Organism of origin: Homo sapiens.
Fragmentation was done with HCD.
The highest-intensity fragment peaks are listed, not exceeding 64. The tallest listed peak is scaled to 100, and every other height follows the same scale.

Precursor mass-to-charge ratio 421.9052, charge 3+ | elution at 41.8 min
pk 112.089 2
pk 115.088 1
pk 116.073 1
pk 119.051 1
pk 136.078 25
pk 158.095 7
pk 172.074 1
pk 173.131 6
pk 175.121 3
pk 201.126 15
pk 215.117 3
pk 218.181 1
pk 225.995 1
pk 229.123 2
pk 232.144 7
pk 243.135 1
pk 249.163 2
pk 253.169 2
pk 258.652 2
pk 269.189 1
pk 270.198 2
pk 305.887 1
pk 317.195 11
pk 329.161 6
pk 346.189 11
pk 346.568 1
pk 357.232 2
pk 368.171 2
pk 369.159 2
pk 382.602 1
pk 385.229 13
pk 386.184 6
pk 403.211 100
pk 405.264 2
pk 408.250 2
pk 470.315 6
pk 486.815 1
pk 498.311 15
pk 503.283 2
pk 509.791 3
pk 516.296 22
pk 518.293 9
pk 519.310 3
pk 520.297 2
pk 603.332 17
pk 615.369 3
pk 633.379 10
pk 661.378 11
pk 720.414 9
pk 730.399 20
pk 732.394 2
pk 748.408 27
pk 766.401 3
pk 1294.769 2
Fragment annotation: 175.12: y1 +R; 232.14: y2 +G; 346.19: y3 +N; 403.21: y4 +G; 516.30: y5 +L; 258.65: y5^2+; 603.33: y6 +S; 766.40: y7 +Y; 661.38: b5; 158.10: y1-NH3; 215.12: y2-NH3; 329.16: y3-NH3; 386.18: y4-NH3; 730.40: b6-H2O; 172.07: GN internal; 173.13: SL-CO internal; 201.13: SL internal; 112.09: immonium R-NH3; 136.08: immonium Y
Best hit: [+43.0058]-RGKLYSLGNGR, 98%
Mods: carbamylation on the N-terminus | Monoisotopic mass: 1262.6844 Da | Intensity explained: 65% | Protein match: 2',3'-cyclic-nucleotide 3'-phosphodiesterase (CNP, P09543) | Organism: Homo sapiens | Precursor neutral mass: 1262.694 Da | Residues the ladder does not order: R1-L4